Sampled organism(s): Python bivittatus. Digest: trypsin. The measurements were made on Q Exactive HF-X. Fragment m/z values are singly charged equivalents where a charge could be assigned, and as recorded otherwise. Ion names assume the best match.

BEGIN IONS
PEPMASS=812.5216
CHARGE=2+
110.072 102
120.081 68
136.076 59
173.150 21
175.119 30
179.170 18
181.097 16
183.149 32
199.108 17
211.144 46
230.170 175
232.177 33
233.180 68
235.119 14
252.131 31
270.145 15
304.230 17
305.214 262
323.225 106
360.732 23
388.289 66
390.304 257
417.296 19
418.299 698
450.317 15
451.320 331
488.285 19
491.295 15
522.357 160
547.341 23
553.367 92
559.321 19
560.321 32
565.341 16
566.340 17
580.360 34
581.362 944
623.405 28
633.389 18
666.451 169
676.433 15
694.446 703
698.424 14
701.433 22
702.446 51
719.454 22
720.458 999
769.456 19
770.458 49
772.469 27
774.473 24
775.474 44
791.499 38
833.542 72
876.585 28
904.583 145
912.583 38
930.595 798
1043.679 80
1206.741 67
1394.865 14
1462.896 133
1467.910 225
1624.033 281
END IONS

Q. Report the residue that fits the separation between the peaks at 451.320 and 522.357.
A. The interval measures 71.037 and matches alanine (A), residue mass 71.037.

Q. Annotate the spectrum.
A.
imm(Y): 136.076
internal PT-18: 181.097
internal IP-28: 183.149
internal PT: 199.108
internal IP: 211.144
internal PTA: 270.145
tag ion: 305.214
y4(2+): 360.732
a1: 390.304
b1: 418.299
y1: 451.320
y2: 522.357
a2: 553.367
b2: 581.362
y3: 623.405
a3: 666.451
b3-18: 676.433
b3: 694.446
y4-18: 702.446
y4: 720.458
b4: 791.499
y5: 833.542
a5: 876.585
b5: 904.583
y6-18: 912.583
y6: 930.595
y7: 1043.679
y8: 1206.741
precursor: 1624.033

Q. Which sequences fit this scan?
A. (tmtpro)-IYIPLPTAK(tmtpro)
Probability: 99%